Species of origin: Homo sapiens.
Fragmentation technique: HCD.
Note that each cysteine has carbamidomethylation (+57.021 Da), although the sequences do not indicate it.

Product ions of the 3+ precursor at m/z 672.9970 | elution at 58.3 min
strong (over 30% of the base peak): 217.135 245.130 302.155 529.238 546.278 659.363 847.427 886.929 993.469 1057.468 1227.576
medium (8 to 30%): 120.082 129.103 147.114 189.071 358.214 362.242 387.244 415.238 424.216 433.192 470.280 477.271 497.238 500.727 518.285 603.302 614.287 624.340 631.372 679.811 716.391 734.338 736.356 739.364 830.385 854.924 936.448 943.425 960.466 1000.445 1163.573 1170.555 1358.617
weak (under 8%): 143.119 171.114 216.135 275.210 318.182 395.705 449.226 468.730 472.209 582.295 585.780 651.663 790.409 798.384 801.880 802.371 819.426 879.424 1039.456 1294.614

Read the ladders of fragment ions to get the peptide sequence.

The precursor's neutral mass is 2015.969 Da, given m/z 672.9970 and charge 3+.

From a start of water plus a proton (19.018), the y ions read from the C-terminal end:
y1 147.114: +128.096 = K
y2 275.210: +128.096 = K
y3 362.242: +87.032 = S
y4 477.271: +115.029 = D
y5 624.340: +147.069 = F
y6 739.364: +115.024 = D
y8 943.425: +204.061 = a gap that may be G + M(+15.99) (this step gives no order)
y9 1000.445: +57.020 = G
y10 1057.468: +57.023 = G
y11 1170.555: +113.087 = L/I
y12 1227.576: +57.021 = G
y13 1358.617: +131.041 = M
Spacing between the final y ion and MH+: 658.36 = a gap, left open

b series, reading in from the N-terminus, initial value a proton (1.007):
b2 245.130: +244.123 = a gap that may be F + P, or L/I + M (this step gives no order)
b3 358.214: +113.084 = L/I
b4 415.238: +57.024 = G
b5 546.278: +131.040 = M
b6 659.363: +113.085 = L/I
b7 790.409: +131.046 = M
b8 847.427: +57.018 = G

So far the sequence reads (244.123 Da)LGMLMGLGG(204.061 Da)DFDSKK, with masses in place of the unread parts. Read L as L or I.

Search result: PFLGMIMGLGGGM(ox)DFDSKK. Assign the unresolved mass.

PF weighs 244.121, for the gap of 244.123.
GM(ox) weighs 204.057, for the gap of 204.061.
Whole peptide: calculated 2015.952 Da, measured 2015.969.

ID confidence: 99%
Peak assignments:
147.11,y1
275.21,y2
362.24,y3
477.27,y4
624.34,y5
739.36,y6
943.43,y8
1000.45,y9
500.73,y9^2
1057.47,y10
529.24,y10^2
1170.56,y11
585.78,y11^2
1227.58,y12
614.29,y12^2
1358.62,y13
679.81,y13^2
736.36,y14^2
801.88,y15^2
830.39,y16^2
886.93,y17^2
960.47,y18^2
245.13,b2
358.21,b3
415.24,b4
546.28,b5
659.36,b6
790.41,b7
847.43,b8
129.10,y1-H2O
879.42,y8-CH4SO
936.45,y9-CH4SO
468.73,y9-CH4SO^2
993.47,y10-CH4SO
1039.46,y10-H2O
497.24,y10-CH4SO^2
1163.57,y12-CH4SO
582.30,y12-CH4SO^2
1294.61,y13-CH4SO
798.38,y16-CH4SO^2
854.92,y17-CH4SO^2
217.14,a2
387.24,a4
518.29,a5
631.37,a6
819.43,a8
651.66,prec-CH4SO^3
143.12,internal LG-CO
171.11,internal LG
189.07,internal GM
216.14,internal SK
302.16,internal LGM
318.18,internal FLG
449.23,internal FLGM
120.08,imm F